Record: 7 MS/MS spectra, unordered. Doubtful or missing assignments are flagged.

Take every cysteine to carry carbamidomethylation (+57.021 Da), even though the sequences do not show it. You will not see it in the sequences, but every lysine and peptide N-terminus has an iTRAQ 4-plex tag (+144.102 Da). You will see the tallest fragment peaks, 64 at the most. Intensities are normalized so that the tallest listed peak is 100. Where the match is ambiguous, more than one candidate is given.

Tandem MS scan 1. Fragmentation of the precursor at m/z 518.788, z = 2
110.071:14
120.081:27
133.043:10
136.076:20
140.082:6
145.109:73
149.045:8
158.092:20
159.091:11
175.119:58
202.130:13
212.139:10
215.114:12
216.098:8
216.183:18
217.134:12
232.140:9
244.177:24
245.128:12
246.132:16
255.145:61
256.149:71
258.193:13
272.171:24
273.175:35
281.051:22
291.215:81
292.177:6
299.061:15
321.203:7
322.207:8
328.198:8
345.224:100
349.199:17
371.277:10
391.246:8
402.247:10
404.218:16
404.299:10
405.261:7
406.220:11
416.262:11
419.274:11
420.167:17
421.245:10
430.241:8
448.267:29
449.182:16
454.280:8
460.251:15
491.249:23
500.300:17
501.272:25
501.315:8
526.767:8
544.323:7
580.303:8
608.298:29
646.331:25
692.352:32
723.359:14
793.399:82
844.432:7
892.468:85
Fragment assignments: 175.12 -> y1, 232.14 -> y2, 345.22 -> y3, 416.26 -> y4, 793.40 -> y7, 244.18 -> b1, 692.35 -> b5, 158.09 -> y1-NH3, 215.11 -> y2-NH3, 328.20 -> y3-NH3, 216.18 -> a1, 145.11 -> whole tag
Suggested sequence: VMM(ox)VALGR
Match confidence: 25%
Other candidates: VM(ox)MVALGR, 20%; anything else, 55%

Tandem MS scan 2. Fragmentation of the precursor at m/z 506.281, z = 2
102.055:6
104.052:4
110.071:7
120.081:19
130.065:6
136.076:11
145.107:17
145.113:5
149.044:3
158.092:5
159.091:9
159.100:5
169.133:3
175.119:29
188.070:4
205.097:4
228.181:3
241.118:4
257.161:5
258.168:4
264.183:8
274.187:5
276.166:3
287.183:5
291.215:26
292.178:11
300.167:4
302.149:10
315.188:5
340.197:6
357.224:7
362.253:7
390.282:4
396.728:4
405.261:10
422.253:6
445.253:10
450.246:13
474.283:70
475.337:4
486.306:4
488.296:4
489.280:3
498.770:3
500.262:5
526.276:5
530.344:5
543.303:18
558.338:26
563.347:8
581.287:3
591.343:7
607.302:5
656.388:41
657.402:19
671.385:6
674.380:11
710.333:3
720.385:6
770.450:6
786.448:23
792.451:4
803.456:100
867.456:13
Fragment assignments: -
Suggested sequence: none found

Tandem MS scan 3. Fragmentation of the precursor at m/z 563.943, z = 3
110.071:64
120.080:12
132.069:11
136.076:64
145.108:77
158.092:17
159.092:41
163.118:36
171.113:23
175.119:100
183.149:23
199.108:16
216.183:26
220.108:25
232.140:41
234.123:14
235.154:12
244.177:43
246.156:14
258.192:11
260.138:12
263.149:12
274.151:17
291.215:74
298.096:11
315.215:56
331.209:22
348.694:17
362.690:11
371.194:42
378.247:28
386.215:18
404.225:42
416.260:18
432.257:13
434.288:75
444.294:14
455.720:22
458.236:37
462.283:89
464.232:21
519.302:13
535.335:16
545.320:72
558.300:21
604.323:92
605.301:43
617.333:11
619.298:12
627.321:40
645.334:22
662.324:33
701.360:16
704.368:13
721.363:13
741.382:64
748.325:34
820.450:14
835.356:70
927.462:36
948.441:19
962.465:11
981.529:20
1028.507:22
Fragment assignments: -
Suggested sequence: unknown

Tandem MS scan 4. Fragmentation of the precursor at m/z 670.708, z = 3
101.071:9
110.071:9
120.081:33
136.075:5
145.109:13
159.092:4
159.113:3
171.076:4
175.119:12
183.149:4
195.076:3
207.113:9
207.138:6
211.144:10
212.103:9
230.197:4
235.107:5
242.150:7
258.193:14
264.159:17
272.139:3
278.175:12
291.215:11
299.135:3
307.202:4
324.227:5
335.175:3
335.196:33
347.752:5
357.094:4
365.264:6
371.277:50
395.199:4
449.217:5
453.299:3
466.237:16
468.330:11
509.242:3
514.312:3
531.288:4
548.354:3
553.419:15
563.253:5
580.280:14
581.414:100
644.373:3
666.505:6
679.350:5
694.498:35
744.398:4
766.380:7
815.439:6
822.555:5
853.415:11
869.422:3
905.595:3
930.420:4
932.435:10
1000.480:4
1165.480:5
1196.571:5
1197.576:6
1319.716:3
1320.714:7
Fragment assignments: -
Suggested sequence: unknown

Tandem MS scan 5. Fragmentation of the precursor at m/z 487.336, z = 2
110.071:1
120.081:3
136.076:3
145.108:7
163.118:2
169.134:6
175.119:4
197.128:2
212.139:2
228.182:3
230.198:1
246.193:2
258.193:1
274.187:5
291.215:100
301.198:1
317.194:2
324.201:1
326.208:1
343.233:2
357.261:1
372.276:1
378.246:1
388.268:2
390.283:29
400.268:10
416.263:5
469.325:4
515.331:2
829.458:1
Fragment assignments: -
Suggested sequence: not identified

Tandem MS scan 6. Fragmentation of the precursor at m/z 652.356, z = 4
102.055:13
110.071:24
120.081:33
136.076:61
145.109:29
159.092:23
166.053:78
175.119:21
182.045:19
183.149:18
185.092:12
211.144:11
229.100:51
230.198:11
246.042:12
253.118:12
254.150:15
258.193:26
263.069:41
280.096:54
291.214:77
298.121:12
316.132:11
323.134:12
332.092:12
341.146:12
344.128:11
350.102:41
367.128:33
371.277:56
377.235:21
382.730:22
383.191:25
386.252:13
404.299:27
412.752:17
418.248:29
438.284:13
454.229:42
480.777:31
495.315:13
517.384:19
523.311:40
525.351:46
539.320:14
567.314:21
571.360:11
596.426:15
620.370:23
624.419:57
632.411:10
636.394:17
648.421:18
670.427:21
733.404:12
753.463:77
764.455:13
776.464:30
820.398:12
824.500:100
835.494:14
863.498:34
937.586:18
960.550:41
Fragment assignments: -
Suggested sequence: no peptide assigned

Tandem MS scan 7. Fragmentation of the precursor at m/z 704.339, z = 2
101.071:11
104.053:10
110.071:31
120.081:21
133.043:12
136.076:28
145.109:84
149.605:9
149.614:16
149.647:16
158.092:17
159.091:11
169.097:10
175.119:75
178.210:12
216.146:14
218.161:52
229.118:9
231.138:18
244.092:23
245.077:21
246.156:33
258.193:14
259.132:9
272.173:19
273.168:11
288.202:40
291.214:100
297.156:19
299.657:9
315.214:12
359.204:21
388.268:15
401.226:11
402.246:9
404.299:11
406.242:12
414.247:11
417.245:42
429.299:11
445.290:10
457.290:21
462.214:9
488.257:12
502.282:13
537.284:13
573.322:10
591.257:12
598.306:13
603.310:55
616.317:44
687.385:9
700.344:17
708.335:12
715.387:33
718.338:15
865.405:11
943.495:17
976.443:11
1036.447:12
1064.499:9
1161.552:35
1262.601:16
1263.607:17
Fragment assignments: 291.21 -> y1, 406.24 -> y2, 537.28 -> y3, 700.34 -> y4, 359.20 -> b2, 708.34 -> b5, 104.05 -> imm(M), 136.08 -> imm(Y), 145.11 -> whole tag
Suggested sequence: VDYGEYMDK
Match confidence: 75%
Other candidates: anything else, 25%

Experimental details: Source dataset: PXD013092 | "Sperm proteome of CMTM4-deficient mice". organism=Mus musculus. Conditions of this sample: material: sperm; itraq mix: Cmtm4 knockout and wild type. Digestion protease: trypsin. Acquisition was done on Q Exactive.